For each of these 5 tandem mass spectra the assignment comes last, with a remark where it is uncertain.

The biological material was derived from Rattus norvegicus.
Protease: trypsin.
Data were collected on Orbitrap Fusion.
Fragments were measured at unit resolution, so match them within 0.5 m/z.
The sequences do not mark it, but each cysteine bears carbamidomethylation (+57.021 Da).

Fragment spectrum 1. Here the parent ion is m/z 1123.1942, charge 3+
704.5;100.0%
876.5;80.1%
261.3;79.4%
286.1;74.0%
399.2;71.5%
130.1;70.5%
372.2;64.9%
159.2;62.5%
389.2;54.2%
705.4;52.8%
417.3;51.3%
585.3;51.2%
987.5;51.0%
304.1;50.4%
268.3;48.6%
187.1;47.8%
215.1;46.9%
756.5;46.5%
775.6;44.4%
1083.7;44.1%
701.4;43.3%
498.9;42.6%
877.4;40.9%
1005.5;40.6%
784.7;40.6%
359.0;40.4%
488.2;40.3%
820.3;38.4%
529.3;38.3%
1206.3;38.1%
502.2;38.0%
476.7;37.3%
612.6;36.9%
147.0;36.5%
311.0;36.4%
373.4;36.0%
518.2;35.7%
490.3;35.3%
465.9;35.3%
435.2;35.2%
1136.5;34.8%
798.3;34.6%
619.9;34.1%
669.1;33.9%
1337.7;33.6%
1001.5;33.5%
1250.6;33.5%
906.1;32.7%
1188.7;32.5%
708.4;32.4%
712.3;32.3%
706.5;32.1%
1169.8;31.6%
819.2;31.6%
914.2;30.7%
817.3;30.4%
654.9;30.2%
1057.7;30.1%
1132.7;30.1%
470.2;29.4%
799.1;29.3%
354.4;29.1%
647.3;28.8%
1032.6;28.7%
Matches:
#1 DSTLIM[Oxidation]QLLRDNLTLWTSDMQGDGEEQNK (confidence 0.95)
Chemical formula: C140H227N39O53S2
Backbone bonds with an ion: 10 of 28
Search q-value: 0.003
Peaks accounted for: 159.2 (immonium W) | 261.3 (y2) | 304.1 (b3) | 389.2 (y3) | 417.3 (b4) | 518.2 (y4) | 647.3 (y5) | 704.5 (y6) | 705.4 (y6 iso1) | 876.5 (y8) | 877.4 (y8 iso1) | 1250.6 (y11) | 1337.7 (y12)

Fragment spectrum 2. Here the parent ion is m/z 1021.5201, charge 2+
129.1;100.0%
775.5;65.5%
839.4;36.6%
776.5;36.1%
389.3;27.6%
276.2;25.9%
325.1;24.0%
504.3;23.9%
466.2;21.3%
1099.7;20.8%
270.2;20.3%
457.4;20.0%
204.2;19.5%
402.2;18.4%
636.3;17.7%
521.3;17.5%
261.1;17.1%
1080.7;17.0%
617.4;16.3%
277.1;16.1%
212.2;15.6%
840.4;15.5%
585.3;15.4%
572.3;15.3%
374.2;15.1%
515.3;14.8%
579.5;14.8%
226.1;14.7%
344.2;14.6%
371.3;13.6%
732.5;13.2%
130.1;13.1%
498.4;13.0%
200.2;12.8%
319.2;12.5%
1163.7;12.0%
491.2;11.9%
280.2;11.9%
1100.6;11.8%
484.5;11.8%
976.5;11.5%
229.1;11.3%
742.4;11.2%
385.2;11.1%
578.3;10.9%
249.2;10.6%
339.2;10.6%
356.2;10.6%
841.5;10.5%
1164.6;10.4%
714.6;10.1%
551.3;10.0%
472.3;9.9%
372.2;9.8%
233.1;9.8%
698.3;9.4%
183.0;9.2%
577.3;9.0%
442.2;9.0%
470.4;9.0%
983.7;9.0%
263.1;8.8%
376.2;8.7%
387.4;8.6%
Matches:
#1 FKLDLDFPNLPYLM[Oxidation]DGK (confidence 0.99)
Chemical formula: C96H144N20O27S
Backbone bonds with an ion: 12 of 16
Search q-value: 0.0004
Peaks accounted for: 129.1 (y1-H2O) | 204.2 (y2) | 276.2 (b2) | 319.2 (y3) | 371.3 (b3-H2O) | 389.3 (b3) | 466.2 (y4) | 504.3 (b4) | 617.4 (b5) | 732.5 (b6) | 742.4 (y6) | 839.4 (y7) | 840.4 (y7 iso1) | 976.5 (b8) | 1163.7 (y10) | 1164.6 (y10 iso1)

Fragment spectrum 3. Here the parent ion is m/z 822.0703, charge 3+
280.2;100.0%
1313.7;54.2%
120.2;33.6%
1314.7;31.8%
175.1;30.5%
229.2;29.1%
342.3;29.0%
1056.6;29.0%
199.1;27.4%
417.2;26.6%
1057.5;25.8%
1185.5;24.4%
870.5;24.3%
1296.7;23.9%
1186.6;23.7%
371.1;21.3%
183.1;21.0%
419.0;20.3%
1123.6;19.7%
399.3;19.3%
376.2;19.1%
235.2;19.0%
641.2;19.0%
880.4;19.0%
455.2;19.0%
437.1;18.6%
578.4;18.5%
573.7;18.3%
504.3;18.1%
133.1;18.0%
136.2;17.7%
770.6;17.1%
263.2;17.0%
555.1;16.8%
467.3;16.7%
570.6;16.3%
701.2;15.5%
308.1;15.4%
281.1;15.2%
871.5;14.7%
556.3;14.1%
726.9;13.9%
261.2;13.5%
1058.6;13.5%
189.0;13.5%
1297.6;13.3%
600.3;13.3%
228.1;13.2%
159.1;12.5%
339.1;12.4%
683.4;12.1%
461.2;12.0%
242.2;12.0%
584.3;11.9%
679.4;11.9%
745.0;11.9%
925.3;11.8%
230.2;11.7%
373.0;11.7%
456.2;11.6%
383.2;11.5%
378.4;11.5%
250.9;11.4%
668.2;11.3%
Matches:
#1 CFEFLDLLLQEWQTHSLER (confidence 0.99)
Chemical formula: C112H166N28O33S
Backbone bonds with an ion: 11 of 18
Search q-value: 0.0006
Peaks accounted for: 120.2 (immonium F) | 133.1 (a1) | 159.1 (immonium W) | 175.1 (y1) | 280.2 (a2) | 308.1 (b2) | 399.3 (y3-H2O) | 417.2 (y3) | 437.1 (b3) | 504.3 (y4) | 641.2 (y5) | 679.4 (b5-H2O) | 770.6 (y12++) | 870.5 (y7) | 871.5 (y7 iso1) | 925.3 (b7) | 1056.6 (y8) | 1185.5 (y9) | 1313.7 (y10) | 1314.7 (y10 iso1)

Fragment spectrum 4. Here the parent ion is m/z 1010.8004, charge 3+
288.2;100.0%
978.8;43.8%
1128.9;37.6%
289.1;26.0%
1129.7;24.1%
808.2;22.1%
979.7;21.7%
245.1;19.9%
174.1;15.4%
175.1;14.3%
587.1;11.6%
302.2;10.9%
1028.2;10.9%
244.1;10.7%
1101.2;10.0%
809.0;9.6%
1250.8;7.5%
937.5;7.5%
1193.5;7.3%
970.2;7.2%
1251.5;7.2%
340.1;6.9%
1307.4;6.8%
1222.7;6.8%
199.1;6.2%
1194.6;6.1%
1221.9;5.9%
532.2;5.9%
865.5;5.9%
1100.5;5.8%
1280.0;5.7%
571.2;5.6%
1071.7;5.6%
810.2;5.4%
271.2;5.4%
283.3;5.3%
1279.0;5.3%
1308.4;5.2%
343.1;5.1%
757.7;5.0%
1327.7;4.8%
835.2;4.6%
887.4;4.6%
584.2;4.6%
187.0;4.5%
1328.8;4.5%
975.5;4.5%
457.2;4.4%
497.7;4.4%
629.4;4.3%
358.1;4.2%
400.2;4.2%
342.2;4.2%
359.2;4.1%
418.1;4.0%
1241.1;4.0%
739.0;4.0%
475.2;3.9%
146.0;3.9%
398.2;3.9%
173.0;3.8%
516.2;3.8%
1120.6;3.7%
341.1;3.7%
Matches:
#1 [Acetyl]-MDEGGGGEGGSVPEDLSLEEREELLDIR (confidence 0.99)
Chemical formula: C124H200N34O52S
Backbone bonds with an ion: 14 of 27
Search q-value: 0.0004
Peaks accounted for: 146.0 (a1) | 174.1 (b1) | 288.2 (y2) | 418.1 (b3) | 457.2 (b4-H2O) | 475.2 (b4) | 516.2 (y4) | 532.2 (b5) | 571.2 (b6-H2O) | 587.1 (y9++ or b13++) | 629.4 (y5) | 808.2 (y13++) | 809.0 (b17++) | 887.4 (y7) | 978.8 (y16++) | 1028.2 (y17++) | 1071.7 (y18++) | 1128.9 (y20++)

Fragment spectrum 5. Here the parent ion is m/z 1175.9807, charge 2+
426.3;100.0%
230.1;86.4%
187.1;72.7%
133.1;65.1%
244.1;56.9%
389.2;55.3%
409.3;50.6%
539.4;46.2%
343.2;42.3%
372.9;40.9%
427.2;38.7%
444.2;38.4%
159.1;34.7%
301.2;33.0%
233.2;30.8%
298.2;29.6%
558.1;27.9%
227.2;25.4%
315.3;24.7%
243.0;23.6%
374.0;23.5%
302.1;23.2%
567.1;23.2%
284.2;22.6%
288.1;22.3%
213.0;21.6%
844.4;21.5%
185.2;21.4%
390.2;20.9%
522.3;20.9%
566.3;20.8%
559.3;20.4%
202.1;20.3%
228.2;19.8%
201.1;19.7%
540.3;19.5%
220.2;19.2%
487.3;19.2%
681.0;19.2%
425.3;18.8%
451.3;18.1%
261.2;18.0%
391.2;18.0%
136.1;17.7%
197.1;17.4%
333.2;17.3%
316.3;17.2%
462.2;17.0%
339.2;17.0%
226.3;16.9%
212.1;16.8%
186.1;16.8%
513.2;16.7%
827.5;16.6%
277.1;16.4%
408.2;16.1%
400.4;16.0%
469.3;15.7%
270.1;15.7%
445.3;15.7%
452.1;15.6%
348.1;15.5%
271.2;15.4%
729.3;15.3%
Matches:
#1 DNLTLWTSENQGDEGDAGEGEN (confidence 0.60)
Peaks accounted for: 133.1 (y1) | 159.1 (immonium W) | 202.1 (a2) | 212.1 (b2-H2O) | 213.0 (b2-NH3) | 230.1 (b2) | 315.3 (a3) | 343.2 (b3) | 426.3 (b4-H2O) | 427.2 (b4-H2O iso1) | 444.2 (b4) | 445.3 (b4 iso1) | 539.4 (b5-H2O) | 827.5 (b7-NH3) | 844.4 (b7)